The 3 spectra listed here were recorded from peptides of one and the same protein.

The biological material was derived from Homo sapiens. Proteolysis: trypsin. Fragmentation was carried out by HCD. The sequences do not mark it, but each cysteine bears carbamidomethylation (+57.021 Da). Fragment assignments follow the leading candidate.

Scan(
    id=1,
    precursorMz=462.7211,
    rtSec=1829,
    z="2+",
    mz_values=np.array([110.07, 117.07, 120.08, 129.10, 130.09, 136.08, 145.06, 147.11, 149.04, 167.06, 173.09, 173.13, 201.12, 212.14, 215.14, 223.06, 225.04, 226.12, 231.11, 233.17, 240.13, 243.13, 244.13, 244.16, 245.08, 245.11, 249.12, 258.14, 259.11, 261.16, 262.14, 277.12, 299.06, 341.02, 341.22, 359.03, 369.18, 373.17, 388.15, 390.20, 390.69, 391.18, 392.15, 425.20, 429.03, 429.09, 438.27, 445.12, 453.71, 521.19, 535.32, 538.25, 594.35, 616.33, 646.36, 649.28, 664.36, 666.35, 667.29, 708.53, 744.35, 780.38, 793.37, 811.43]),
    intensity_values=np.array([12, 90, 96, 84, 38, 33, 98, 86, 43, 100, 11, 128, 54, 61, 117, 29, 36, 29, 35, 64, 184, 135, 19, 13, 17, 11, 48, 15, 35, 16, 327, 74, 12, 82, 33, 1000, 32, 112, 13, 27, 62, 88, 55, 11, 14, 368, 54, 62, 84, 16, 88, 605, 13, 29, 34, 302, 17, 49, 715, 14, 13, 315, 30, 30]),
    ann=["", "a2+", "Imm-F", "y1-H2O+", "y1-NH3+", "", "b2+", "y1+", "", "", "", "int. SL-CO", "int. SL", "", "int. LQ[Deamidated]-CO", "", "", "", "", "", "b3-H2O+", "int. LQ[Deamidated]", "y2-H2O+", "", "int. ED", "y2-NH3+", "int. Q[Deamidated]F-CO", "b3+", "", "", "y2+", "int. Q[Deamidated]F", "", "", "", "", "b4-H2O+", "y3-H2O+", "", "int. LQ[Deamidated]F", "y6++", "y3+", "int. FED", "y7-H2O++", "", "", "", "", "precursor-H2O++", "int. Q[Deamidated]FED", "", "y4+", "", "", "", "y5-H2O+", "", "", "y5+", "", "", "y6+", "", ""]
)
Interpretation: GSLQ[Deamidated]FEDK, 99%

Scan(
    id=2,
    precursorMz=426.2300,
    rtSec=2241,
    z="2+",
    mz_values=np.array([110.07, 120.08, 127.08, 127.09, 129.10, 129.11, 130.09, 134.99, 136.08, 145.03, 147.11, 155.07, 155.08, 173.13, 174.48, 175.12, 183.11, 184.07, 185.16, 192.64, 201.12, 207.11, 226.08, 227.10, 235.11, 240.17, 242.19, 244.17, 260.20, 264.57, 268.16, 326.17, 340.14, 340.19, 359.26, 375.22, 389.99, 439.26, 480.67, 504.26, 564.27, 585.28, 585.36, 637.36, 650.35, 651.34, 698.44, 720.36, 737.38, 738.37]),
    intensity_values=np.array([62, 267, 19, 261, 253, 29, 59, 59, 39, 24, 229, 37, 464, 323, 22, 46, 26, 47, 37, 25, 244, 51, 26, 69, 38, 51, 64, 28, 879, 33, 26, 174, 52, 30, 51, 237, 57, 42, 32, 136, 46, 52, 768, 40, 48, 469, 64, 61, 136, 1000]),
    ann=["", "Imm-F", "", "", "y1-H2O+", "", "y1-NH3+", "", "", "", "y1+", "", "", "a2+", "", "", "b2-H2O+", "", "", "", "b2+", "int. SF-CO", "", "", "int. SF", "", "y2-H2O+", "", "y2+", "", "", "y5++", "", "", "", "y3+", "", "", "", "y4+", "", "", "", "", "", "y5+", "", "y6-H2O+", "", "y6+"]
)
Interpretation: ISFEN[Deamidated]LK, 99%

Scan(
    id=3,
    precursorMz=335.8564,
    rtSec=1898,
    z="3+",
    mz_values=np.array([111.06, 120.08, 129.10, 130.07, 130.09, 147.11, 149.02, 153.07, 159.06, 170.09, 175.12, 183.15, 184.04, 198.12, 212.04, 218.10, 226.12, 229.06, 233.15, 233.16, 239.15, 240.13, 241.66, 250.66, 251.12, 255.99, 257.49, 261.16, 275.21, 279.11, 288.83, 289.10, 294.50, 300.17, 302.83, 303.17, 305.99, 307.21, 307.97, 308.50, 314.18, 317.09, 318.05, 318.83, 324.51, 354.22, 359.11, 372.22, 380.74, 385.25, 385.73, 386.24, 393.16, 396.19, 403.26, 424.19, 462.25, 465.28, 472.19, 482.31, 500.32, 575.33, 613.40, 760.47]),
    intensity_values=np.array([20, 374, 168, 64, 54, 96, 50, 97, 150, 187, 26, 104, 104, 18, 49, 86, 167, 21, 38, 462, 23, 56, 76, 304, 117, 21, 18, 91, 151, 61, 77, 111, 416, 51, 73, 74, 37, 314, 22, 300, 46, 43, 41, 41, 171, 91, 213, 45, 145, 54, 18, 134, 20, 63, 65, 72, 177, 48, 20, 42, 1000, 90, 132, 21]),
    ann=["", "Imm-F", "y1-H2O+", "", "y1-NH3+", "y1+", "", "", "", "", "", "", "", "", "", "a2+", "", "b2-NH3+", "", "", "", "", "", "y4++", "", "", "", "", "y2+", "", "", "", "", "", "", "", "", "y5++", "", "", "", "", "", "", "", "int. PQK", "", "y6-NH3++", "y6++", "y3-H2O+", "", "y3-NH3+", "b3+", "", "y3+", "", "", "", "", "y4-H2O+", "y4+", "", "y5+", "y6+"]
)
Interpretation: NMFLPQKK, 99%

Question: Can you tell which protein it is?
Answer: Cullin-5 (CUL5, Q93034).

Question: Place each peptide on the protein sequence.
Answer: GSLQFEDK (11-18), ISFENLK (614-620), NMFLPQKK (744-751).

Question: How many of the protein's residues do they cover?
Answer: Sequence coverage: 23/780 residues, 3%.